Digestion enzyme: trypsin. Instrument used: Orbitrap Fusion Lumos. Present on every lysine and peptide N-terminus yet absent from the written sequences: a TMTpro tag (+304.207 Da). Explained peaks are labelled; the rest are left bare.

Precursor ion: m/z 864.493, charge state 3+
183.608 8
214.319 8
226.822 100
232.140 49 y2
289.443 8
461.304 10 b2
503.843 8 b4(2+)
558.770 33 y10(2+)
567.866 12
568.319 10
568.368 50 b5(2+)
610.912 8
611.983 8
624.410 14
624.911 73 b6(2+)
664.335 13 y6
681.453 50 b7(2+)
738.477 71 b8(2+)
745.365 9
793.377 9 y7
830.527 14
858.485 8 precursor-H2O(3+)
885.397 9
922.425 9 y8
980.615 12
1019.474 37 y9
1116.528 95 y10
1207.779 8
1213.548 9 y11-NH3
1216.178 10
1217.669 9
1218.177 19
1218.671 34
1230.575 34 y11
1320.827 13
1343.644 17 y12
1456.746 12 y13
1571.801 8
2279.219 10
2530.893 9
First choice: GVKLELINPPEEAFVDGR
Confidence in the match: very high
Runners-up: none in contention
Modifications: only the fixed ones | Calculated monoisotopic mass: 2590.4616 Da | Share of listed intensity explained: 63% | Backbone bonds with an ion: 11 of 17